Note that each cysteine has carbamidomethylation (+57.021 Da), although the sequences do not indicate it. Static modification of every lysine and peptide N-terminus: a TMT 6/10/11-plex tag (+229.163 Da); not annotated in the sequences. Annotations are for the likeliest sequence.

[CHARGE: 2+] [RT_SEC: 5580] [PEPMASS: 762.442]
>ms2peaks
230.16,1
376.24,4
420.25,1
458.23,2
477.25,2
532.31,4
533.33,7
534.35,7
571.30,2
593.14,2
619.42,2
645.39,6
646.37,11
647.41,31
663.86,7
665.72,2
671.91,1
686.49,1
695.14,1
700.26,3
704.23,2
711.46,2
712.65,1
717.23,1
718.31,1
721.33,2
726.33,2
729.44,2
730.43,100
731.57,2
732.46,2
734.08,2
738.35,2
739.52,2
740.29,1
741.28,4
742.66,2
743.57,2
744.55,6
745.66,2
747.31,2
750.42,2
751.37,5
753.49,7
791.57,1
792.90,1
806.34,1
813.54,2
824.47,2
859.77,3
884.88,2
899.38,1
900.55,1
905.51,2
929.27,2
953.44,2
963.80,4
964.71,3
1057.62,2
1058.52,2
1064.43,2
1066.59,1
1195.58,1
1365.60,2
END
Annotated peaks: {"376.24": "y1 +K", "477.25": "y2 +T", "700.26": "b4", "813.54": "b5 +L", "753.49": "prec-H2O^2"}
Suggested sequence: VELELSM(ox)TK [high, 90%]
Modified residues: oxidation on M7; Cleavages seen: 4 of 8; From protein: Rootletin (CROCC, Q5TZA2); Position in protein: 718-726

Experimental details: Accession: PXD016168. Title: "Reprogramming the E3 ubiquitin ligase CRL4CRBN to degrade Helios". The sample material stems from Homo sapiens. Sample details: run type: fraction series; strain: Jurkat; material: cells; health: T-cell acute lymphoblastic leukemia cell line; time: 4 hours; tmt channels: vehicle (DMSO) x3, ALV1 1 µM, ALV2 1 µM; fraction: 1. Digestion: trypsin. For these measurements the instrument was Orbitrap Fusion Lumos and fragmentation was done by CID. Expect fragment mass errors of up to 0.5 m/z.